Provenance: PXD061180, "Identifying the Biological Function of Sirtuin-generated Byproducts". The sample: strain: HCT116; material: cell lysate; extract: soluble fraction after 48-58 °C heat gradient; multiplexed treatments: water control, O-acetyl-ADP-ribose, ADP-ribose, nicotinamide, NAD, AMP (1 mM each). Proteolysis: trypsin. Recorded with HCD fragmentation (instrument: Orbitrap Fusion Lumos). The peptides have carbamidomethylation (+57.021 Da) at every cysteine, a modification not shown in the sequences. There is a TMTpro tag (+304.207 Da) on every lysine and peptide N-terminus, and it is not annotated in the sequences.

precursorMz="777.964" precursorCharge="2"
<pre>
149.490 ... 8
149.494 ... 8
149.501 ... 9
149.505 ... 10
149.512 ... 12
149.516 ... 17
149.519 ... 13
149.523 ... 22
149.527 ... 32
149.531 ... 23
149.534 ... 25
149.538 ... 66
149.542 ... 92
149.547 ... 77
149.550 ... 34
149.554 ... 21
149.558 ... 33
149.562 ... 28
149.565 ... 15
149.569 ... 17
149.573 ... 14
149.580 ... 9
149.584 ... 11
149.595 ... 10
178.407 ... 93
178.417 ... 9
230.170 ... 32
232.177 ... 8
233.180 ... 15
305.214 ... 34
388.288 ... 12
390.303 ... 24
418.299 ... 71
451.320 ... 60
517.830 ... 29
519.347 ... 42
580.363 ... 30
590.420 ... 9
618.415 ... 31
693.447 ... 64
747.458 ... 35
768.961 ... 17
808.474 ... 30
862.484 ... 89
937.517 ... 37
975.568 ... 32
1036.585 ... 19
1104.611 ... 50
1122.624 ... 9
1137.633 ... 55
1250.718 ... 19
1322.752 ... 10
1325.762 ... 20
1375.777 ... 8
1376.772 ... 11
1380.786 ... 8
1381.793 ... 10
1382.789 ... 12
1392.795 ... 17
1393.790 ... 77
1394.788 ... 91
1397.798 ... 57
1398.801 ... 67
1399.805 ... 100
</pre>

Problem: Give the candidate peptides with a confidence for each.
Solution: LTVEDLEK 99%

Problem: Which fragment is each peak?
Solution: 305.21 is intact tag, 390.30 is a1, 418.30 is b1, 451.32 is y1, 519.35 is b2, 580.36 is y2, 590.42 is a3, 618.42 is b3, 693.45 is y3, 747.46 is b4, 768.96 is precursor-H2O^2, 808.47 is y4, 862.48 is b5, 937.52 is y5, 975.57 is b6, 1036.59 is y6, 1104.61 is b7, 1137.63 is y7

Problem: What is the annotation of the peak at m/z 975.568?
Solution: For m/z 975.568, the assignment is b6: the first 6 residues (LTVEDL), charge 1+.

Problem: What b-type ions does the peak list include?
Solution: b1, b2, b3, b4, b5, b6 and b7.